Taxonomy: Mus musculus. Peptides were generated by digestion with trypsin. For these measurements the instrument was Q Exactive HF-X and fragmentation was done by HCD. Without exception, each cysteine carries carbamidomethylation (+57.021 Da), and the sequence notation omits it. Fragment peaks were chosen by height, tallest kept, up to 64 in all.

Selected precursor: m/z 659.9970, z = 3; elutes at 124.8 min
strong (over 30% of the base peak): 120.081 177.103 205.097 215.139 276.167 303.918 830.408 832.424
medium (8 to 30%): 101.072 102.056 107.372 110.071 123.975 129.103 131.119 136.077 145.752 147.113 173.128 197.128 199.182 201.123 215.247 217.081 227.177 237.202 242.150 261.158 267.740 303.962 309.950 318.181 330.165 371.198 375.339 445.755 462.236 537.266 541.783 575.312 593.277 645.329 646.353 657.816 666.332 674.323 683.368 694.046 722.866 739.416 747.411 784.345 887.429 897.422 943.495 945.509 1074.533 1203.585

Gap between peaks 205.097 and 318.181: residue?
Peak-to-peak difference 113.084; matches leucine or isoleucine (L/I), residue mass 113.084.

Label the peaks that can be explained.
y(1) +K	147.113
y(2) +N	261.158
y(4) +FE	537.266
y(5) +H	674.323
y(7) +GV	830.408
y(8) +L	943.495
y(9) +M	1074.533
y(10) +E	1203.585
y(11)^2 +Q	666.332
y(12)^2 +L	722.866
y(15)^2 +LSE	887.429
b(2) +GF	205.097
b(3) +L	318.181
y(1)-18	129.103
y(11)-17^2	657.816
a(2)	177.103
internal-LSE	330.165
immonium Q	101.072
immonium E	102.056
immonium H	110.071
immonium F	120.081

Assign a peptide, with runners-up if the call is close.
{"GFLSELQEMLGVHFENK": "99%"}

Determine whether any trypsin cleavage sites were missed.
There are none.

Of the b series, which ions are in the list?
b2 and b3.